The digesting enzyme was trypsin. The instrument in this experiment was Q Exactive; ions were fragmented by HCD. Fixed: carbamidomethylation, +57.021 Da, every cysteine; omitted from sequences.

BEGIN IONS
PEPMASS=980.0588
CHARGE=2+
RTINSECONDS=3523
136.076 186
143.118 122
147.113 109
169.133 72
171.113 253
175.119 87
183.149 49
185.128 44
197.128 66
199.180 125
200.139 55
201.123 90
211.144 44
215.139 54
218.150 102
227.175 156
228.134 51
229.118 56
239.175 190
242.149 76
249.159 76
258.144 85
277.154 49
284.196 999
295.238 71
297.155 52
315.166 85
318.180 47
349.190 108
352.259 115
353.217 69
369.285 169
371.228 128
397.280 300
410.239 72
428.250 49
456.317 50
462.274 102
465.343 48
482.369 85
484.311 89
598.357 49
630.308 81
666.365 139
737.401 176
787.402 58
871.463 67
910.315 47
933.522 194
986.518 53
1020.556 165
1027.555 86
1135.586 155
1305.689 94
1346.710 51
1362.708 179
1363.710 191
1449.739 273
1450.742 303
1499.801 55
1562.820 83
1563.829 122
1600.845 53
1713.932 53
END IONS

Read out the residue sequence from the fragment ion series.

The neutral mass calculated from the precursor m/z 980.0588 and charge 2+ is 1958.103 Da.

In the y series, reading runs from the C-terminus and begins at water plus a proton (19.018):
y1 147.113: +128.095 = K
y2 218.150: +71.037 = A
y3 349.190: +131.040 = M
y4 462.274: +113.084 = L/I
y6 666.365: +204.091 = a gap that could be F + G
y7 737.401: +71.036 = A
y9 933.522: +196.121 = a gap that could be P + V
y10 1020.556: +87.034 = S
y11 1135.586: +115.030 = D
y13 1305.689: +170.103 = a gap that could be A + V, or G + L/I
y14 1362.708: +57.019 = G
y15 1449.739: +87.031 = S
y16 1562.820: +113.081 = L/I
Remaining mass between the last y ion and MH+: 396.29 = a stretch that the mass alone does not identify

b ladder (N-terminus first), start = proton (1.007):
b2 171.113: +170.106 = a gap that could be A + V, or G + L/I
b3 284.196: +113.083 = L/I
b4 397.280: +113.084 = L/I

These steps get as far as [170.106]LLLSG[170.103]DS[196.121]A[204.091]LMAK, leaving the gaps open. Read L as L or I.

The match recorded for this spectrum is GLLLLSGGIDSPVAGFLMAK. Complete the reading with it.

- GL: calculated 170.106, observed 170.106
- GI: calculated 170.106, observed 170.103
- PV: calculated 196.121, observed 196.121
- GF: calculated 204.090, observed 204.091
The whole peptide comes to 1958.091 Da, against 1958.103 measured.

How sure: high
Annotation:
  143.118 a(2)
  147.113 y(1)
  169.133 internal PV-CO
  171.113 b(2)
  197.128 internal PV
  199.180 internal LL-CO
  200.139 y(2)-H2O
  201.123 y(2)-NH3
  218.150 y(2)
  227.175 internal LL
  228.134 internal GGI
  229.118 internal ID
  258.144 internal LSG
  284.196 b(3)
  315.166 internal LSGG
  318.180 internal GFL
  349.190 y(3)
  369.285 a(4)
  371.228 internal LLSG
  397.280 b(4)
  462.274 y(4)
  666.365 y(6)
  737.401 y(7)
  933.522 y(9)
  1020.556 y(10)
  1135.586 y(11)
  1305.689 y(13)
  1362.708 y(14)
  1363.710 y(14) isotope
  1449.739 y(15)
  1450.742 y(15) isotope
  1562.820 y(16)
  1563.829 y(16) isotope